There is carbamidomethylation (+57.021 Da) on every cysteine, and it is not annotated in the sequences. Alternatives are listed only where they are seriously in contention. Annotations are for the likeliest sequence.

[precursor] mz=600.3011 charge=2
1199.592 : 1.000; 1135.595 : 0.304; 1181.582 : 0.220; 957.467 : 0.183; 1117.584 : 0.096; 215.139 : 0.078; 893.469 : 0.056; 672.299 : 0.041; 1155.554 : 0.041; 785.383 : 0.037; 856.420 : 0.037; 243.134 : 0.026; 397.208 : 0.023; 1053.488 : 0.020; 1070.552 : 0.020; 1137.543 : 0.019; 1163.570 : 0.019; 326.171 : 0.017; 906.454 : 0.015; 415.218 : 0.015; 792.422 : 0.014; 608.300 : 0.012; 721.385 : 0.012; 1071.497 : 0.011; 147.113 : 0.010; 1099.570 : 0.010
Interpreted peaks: none
Best match: not identified
Measured neutral mass: 1198.588 Da

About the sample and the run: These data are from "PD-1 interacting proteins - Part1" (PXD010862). The sample is from Mus musculus. Conditions of this sample: material: CD4+ effector T cells; extract: Strep-Tactin affinity purification of PD-1 complexes. Protease used: trypsin. The experiment used Orbitrap Fusion Lumos as its mass spectrometer. Peaks come from MaxQuant's processed lists, in which most multiply charged fragments are given as 1+.